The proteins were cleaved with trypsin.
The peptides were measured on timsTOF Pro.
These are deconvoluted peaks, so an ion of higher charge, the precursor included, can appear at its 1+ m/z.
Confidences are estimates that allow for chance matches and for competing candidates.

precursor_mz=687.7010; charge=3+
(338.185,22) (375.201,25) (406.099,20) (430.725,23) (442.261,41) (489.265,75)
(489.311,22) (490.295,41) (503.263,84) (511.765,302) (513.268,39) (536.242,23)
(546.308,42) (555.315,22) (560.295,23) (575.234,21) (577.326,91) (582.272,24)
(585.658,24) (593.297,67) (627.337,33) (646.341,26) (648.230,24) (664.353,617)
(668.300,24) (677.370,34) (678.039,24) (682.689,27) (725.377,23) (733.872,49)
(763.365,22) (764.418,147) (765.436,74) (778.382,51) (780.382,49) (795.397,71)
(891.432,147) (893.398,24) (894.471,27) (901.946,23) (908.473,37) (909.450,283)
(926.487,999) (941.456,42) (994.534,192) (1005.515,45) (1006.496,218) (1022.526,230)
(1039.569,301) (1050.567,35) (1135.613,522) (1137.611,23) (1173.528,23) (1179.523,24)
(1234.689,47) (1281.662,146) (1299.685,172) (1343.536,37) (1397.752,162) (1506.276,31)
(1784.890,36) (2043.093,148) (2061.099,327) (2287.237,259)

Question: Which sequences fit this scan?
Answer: QIK[+72.0211]HSENILYVSSETIK (0.90)

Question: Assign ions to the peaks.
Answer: 926.487: y8, 664.353: y6, 1135.613: b9, 2061.099: prec, 511.765: b8++, 1039.569: y9, 909.450: b7, 1022.526: b8, 994.534: a8, 1397.752: b11, 891.432: b7-H2O, 1281.662: b10-NH3, 577.326: y5, 503.263: b8-NH3++, 795.397: b6, 778.382: b6-NH3, 733.872: b12-H2O++, 1005.515: b8-NH3, 490.295: y4, 442.261: b3, 908.473: y8-H2O, 1784.890: b15-NH3, 646.341: y6-H2O, 901.946: y15-NH3++, 560.295: y5-NH3, 338.185: internal K[+72.0211]H, 489.311: internal ILYV